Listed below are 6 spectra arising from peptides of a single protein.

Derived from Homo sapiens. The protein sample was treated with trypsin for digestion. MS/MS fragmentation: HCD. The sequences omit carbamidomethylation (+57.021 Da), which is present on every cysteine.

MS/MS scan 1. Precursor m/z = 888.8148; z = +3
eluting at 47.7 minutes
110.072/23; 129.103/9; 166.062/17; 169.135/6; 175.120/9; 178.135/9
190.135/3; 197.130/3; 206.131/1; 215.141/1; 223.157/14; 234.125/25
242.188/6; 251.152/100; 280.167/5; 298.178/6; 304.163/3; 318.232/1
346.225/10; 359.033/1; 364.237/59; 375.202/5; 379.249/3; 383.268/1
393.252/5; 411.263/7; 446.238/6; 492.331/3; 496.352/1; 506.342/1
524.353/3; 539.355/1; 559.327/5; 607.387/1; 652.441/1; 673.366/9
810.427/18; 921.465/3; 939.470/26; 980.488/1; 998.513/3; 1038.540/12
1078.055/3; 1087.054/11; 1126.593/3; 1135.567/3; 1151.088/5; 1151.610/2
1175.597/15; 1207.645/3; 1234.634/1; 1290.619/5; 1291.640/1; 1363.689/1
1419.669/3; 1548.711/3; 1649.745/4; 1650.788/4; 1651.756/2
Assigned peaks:
y1 175.12
y2 304.16
y3 375.20
y4 446.24
y5 559.33
y5++ 280.17
y6 673.37
y7 810.43
y8 939.47
y9 1038.54
y10 1175.60
y11 1290.62
y12 1419.67
y13 1548.71
y19++ 1087.05
y21++ 1207.65
b2 251.15
b3 364.24
b4 492.33
y8-H2O 921.47
y17-NH3++ 980.49
y19-H2O++ 1078.06
b3-H2O 346.23
a2 223.16
int(PV-CO) 169.14
int(PV) 197.13
int(TL) 215.14
int(LK) 242.19
int(PVT) 298.18
int(HLK) 379.25
int(PVTL) 411.26
H immonium 110.07
Proposed sequence: IHLKPVTLLTEQ(+0.98)DHVEHNLAAER (confident, 99%)

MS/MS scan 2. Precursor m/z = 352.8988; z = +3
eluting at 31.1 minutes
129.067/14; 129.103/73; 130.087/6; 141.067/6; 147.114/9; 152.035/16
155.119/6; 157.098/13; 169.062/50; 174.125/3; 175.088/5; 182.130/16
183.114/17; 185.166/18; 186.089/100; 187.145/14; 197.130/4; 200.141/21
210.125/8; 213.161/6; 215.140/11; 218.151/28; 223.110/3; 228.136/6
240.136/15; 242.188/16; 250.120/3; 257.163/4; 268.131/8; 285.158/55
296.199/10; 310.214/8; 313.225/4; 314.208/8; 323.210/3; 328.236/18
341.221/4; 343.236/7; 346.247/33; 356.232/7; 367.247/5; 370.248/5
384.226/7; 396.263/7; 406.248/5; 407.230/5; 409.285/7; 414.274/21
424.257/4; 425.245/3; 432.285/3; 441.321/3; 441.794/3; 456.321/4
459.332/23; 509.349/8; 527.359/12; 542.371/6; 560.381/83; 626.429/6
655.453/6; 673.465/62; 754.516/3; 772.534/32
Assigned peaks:
y1 147.11
y2 218.15
y3 346.25
y4 459.33
y5 560.38
y6 673.47
y7 772.53
b2 157.10
b3 285.16
b4 384.23
y1-NH3 130.09
y2-H2O 200.14
y3-H2O 328.24
y4-H2O 441.32
y5-H2O 542.37
y6-H2O 655.45
y8-H2O++ 441.79
b3-NH3 268.13
a2 129.10
a3 257.16
a4 356.23
int(VI-CO) 185.17
int(GQ) 186.09
int(IT-CO) 187.15
int(IT-H2O) 197.13
int(VI) 213.16
int(IT) 215.14
int(QV) 228.14
int(IK) 242.19
int(VIT-H2O) 296.20
int(IKA) 313.23
int(VIT) 314.21
int(QVI) 341.22
int(TIK) 343.24
int(TIKA) 414.27
int(ITIK) 456.32
Proposed sequence: VGQVITIKAK (confident, 99%)

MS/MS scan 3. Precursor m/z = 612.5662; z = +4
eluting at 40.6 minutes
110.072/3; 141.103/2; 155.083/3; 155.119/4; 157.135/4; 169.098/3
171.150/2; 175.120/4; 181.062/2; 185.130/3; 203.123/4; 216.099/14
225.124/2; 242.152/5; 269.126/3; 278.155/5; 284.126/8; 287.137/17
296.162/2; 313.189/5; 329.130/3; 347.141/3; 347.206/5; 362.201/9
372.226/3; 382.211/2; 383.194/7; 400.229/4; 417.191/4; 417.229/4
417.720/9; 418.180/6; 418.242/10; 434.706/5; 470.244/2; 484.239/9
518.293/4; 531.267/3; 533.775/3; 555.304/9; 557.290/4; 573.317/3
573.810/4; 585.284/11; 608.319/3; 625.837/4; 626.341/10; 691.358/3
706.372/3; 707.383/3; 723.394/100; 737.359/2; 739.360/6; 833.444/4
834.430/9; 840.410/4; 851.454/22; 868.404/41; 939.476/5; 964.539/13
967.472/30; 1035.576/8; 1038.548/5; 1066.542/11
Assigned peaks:
y1 175.12
y3 347.21
y4 418.24
y5 555.30
y5++ 278.16
y6 626.34
y7 723.39
y7++ 362.20
y8 851.45
y9 964.54
y10 1035.58
y10++ 518.29
y12++ 625.84
y13++ 691.36
b3 417.19
b5 585.28
b7 739.36
b8 868.40
b8++ 434.71
b9 967.47
b9++ 484.24
b10 1066.54
b10++ 533.78
y4-H2O 400.23
y7-NH3 706.37
y8-H2O 833.44
y8-NH3 834.43
y8-H2O++ 417.23
y8-NH3++ 417.72
y11-H2O++ 573.32
y11-NH3++ 573.81
a5 557.29
a8 840.41
a9 939.48
a10 1038.55
int(PA-CO) 141.10
int(PG) 155.08
int(AI-CO) 157.14
int(PA) 169.10
int(AI) 185.13
int(SQ) 216.10
int(IQ) 242.15
int(SQA-H2O) 269.13
int(PGE) 284.13
int(SQA) 287.14
int(QAI) 313.19
int(MSQ-H2O) 329.13
int(MSQ) 347.14
int(PGEV) 383.19
int(MSQA) 418.18
H immonium 110.07
Proposed sequence: MERPAPGEVVMSQAIQPAHATAR (confident, 99%)

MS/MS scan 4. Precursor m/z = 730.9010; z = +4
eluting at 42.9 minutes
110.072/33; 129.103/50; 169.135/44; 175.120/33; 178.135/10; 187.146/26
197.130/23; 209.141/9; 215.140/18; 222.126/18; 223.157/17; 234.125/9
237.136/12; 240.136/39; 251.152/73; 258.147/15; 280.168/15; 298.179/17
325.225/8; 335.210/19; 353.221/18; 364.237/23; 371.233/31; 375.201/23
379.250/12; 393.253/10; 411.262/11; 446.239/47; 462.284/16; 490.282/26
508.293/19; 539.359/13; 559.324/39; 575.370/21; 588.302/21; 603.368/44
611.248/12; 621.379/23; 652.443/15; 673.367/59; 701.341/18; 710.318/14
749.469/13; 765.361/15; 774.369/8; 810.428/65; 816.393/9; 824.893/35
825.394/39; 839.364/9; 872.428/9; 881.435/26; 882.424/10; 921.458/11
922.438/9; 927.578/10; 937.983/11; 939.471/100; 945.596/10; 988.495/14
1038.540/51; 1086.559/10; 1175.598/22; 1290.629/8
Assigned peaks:
y1 175.12
y3 375.20
y4 446.24
y5 559.32
y5++ 280.17
y6 673.37
y7 810.43
y8 939.47
y9 1038.54
y10 1175.60
y10++ 588.30
y11 1290.63
y13++ 774.37
y14++ 824.89
y15++ 881.44
y16++ 937.98
y17++ 988.50
y19++ 1086.56
b2 258.15
b3 371.23
b4 508.29
b5 621.38
b6 749.47
b8 945.60
y8-H2O 921.46
y8-NH3 922.44
y13-H2O++ 765.36
y15-H2O++ 872.43
b2-H2O 240.14
b3-H2O 353.22
b4-H2O 490.28
b5-H2O 603.37
b8-H2O 927.58
int(PV-CO) 169.14
int(TL-CO) 187.15
int(PV) 197.13
int(HV-CO) 209.14
int(TL) 215.14
int(IH-CO) 223.16
int(HV) 237.14
int(IH) 251.15
int(PVT) 298.18
int(KPV) 325.23
int(IHL) 364.24
int(KIH) 379.25
int(PVTL) 411.26
H immonium 110.07
y14++ iso1 825.39
Proposed sequence: EKIHLKPVTLLTEQDHVEHNLAAER (confident, 99%)

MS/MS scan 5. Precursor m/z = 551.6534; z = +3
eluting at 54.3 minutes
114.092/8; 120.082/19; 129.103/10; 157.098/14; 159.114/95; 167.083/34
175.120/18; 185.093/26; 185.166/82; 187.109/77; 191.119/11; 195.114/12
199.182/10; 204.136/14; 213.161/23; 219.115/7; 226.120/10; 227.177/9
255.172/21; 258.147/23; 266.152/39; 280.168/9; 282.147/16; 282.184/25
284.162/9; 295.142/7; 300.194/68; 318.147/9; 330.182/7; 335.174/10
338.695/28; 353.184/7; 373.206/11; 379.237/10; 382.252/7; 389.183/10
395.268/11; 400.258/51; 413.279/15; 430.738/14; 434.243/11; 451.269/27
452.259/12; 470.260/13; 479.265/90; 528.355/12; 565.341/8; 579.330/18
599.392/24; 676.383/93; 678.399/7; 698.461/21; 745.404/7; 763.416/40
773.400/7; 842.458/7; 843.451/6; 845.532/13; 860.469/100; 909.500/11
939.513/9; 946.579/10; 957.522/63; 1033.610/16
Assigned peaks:
y1 175.12
y3 451.27
y4 579.33
y5 676.38
y5++ 338.70
y6 763.42
y7 860.47
y7++ 430.74
y8 957.52
y8++ 479.27
b2 187.11
b3 300.19
b4 413.28
y3-NH3 434.24
y5-NH3++ 330.18
y6-H2O 745.40
y6-H2O++ 373.21
y7-H2O 842.46
y8-H2O 939.51
y8-H2O++ 470.26
b3-H2O 282.18
b4-H2O 395.27
a2 159.11
int(PS-CO) 157.10
int(PS-H2O) 167.08
int(PS) 185.09
int(PP) 195.11
int(IL-CO) 199.18
int(PQ) 226.12
int(IL) 227.18
int(PSV-H2O) 266.15
int(PPS) 282.15
int(PSV) 284.16
int(PQY) 389.18
Proposed sequence: SVILPSVPPSPQYIR (confident, 99%)
Likely also present: LVSVAFSTFVAKPVGK (3+), giving y2 204.14, b2 213.16, y4 400.26, y5 528.36, y6 599.39, y7 698.46, y8 845.53, y9 946.58, y10 1033.61

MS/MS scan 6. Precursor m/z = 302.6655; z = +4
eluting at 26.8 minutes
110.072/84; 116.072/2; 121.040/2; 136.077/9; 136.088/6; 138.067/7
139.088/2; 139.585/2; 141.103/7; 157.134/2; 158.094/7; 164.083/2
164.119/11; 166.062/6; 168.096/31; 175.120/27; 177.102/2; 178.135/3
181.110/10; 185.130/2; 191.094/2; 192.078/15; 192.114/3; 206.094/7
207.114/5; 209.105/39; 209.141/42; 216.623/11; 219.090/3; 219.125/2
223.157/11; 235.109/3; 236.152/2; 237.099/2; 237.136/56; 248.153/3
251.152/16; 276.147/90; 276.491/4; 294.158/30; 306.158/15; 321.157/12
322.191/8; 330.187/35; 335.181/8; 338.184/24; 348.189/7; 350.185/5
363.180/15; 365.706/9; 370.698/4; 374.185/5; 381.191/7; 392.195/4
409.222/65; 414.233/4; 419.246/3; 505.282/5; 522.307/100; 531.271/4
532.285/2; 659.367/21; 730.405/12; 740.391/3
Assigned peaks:
y1 175.12
y2 338.18
y3 409.22
y4 522.31
y5 659.37
y5++ 330.19
y6 730.41
y6++ 365.71
y7++ 414.23
y7+++ 276.49
b2 237.14
b3 294.16
b4 381.19
y1-NH3 158.09
y2-NH3 321.16
y3-NH3 392.20
y4-NH3 505.28
b2-H2O 219.13
b3-H2O 276.15
b4-H2O 363.18
b6-H2O 531.27
a2 209.14
int(LA-CO) 157.13
int(AH-CO) 181.11
int(LA) 185.13
int(AY-CO) 207.11
int(AH) 209.11
int(HL-CO) 223.16
int(AY) 235.11
int(HL) 251.15
int(PAH) 306.16
int(AHL) 322.19
int(PAHL) 419.25
H immonium 110.07
Y immonium 136.08
Proposed sequence: HVGSPAHLAYR (confident, 99%)

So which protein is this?
Acetyl-coenzyme A thioesterase (ACOT12, Q8WYK0).

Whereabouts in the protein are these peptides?
MERPAPGEVVMSQAIQPAHATAR (1-23), VGQVITIKAK (67-76), EKIHLKPVTLLTEQDHVEHNLAAER (119-143), IHLKPVTLLTEQDHVEHNLAAER (121-143), HVGSPAHLAYR (395-405), SVILPSVPPSPQYIR (473-487).

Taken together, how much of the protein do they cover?
Coverage = 84/555 residues = 15%.